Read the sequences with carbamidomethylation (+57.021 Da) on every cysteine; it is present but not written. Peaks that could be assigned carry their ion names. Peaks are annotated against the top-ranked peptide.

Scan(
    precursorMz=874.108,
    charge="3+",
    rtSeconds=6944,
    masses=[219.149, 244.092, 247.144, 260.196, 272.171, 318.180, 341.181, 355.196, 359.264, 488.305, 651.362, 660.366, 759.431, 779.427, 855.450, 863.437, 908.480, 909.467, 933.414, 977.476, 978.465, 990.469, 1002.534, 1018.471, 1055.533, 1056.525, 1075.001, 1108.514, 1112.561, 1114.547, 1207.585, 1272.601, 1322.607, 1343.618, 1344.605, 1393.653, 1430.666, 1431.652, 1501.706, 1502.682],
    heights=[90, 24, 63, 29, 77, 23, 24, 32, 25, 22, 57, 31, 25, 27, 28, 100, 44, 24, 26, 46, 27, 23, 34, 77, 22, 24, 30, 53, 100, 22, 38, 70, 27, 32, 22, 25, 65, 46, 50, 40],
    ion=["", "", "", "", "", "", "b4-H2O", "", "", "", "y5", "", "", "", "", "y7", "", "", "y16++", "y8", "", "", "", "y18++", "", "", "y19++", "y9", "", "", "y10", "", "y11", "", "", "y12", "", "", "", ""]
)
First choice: TAVSLLGLLDDEADVMNPDANYRK
ID confidence: 0.90
Modifications: none | Calculated mass: 2619.2850 Da | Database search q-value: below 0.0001 | Species: Bacillus atrophaeus | Precursor neutral mass: 2619.302 Da | Residues the ladder does not order: T1-L5, G7-L8, L9-E12, P18-D19, A20-K24

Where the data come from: The sample is from Bacillus atrophaeus ATCC 9372. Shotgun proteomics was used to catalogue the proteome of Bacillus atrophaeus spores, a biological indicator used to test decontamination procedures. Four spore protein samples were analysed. Sample details: strain: ATCC 9372; material: spores; extract: SDS-PAGE single band, trypsin digest. The digesting enzyme was trypsin. Acquisition instrument: Q Exactive HF.